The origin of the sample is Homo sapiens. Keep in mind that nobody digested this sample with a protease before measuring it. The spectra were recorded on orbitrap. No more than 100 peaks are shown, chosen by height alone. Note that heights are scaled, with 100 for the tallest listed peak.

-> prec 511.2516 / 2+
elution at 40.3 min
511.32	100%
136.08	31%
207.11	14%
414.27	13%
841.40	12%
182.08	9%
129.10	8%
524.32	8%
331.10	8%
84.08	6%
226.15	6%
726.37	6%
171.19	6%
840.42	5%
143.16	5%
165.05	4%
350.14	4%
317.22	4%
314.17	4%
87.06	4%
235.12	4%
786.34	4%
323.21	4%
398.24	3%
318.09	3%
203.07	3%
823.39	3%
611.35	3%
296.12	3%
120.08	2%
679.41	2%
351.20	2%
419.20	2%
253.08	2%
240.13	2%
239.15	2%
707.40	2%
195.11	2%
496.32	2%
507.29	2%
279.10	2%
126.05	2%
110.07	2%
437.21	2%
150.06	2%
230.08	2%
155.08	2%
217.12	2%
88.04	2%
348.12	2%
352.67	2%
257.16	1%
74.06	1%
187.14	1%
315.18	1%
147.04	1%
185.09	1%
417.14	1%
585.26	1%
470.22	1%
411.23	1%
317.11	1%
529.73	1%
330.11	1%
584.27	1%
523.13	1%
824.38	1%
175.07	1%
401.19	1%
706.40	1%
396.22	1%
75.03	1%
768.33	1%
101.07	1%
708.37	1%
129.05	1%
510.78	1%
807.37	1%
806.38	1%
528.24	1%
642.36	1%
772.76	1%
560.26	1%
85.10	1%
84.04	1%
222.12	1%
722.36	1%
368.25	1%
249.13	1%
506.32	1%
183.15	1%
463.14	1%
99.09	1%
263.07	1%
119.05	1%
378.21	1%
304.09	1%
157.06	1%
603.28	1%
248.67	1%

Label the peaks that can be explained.
182.08  y1 +Y
296.12  y2 +N
257.16  b2 +KQ
411.23  b4 +GP
524.32  b5 +I
611.35  b6 +S
726.37  b7 +D
840.42  b8 +N
279.10  y2-NH3
239.15  b2-H2O
240.13  b2-NH3
506.32  b5-H2O
507.29  b5-NH3
708.37  b7-H2O
823.39  b8-NH3
496.32  a5
317.11  internal SDN
396.22  internal QGPI
84.04  imm(Q-NH3)
84.08  imm(K-NH3)
87.06  imm(N)
88.04  imm(D)
101.07  imm(Q)
136.08  imm(Y)

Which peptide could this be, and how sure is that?
#1 KQGPISDNY (confidence 0.99)

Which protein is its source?
Epididymis-specific alpha-mannosidase (MAN2B2, Q9Y2E5), residues 627 to 635.

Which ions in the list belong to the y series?
y1 and y2.

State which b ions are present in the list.
b2, b4, b5, b6, b7 and b8.